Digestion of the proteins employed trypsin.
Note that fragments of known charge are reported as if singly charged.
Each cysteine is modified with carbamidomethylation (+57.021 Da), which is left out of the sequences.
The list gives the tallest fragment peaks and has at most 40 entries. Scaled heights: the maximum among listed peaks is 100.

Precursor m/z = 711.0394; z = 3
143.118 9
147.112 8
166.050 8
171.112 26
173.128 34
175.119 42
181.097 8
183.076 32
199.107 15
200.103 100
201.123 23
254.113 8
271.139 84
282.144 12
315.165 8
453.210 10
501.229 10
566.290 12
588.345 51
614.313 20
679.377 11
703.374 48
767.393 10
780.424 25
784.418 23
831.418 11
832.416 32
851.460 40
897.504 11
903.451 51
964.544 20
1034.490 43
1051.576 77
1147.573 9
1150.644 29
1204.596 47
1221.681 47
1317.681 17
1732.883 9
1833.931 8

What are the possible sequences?
LSPTTSNLLGLMAEN(deam)GRLDK (confidence 99%)

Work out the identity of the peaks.
y1 147.112, y5 588.345, y6 703.374, y7 832.416, y8 903.451, y9 1034.490, y10 1147.573, y11 1204.596, y12 1317.681, y16 1732.883, y17 1833.931, b2 201.123, a2 173.128, int(SNL) 315.165, int(PTTSN) 501.229, int(PTTSNL) 614.313